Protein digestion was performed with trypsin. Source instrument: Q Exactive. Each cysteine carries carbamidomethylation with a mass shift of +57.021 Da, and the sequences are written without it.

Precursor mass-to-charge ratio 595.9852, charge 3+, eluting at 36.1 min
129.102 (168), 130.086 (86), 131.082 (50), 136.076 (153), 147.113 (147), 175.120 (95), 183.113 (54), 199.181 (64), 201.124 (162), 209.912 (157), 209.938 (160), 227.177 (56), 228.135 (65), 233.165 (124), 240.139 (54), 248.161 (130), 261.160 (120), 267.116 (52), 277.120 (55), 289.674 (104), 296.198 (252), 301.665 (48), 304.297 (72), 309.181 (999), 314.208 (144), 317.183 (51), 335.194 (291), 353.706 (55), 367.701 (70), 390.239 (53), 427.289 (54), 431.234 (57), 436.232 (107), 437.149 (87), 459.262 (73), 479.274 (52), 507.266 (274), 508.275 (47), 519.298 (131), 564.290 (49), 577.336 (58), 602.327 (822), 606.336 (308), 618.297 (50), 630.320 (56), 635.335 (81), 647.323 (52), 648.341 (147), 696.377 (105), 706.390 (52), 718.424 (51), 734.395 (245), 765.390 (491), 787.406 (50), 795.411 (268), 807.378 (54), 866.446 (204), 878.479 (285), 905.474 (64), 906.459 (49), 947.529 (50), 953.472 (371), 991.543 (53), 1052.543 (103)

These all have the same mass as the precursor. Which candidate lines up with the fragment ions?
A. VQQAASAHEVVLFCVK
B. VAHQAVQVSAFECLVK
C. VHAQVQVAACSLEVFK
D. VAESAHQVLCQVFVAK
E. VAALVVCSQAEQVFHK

Candidate B, VAHQAVQVSAFECLVK. b and y ions that find a matching peak: 2 for A, 13 for B, 3 for C, 1 for D and 3 for E.

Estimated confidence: 0.99
Assignments: 129.102 [y1-H2O] | 130.086 [y1-NH3] | 147.113 [y1] | 367.701 [b7 2+] | 436.232 [b4] | 437.149 [int FEC] | 479.274 [a5] | 507.266 [b5] | 519.298 [y4] | 606.336 [b6] | 630.320 [y5-H2O] | 648.341 [y5] | 734.395 [b7] | 795.411 [y6] | 866.446 [y7] | 953.472 [y8] | 991.543 [b10] | 1052.543 [y9]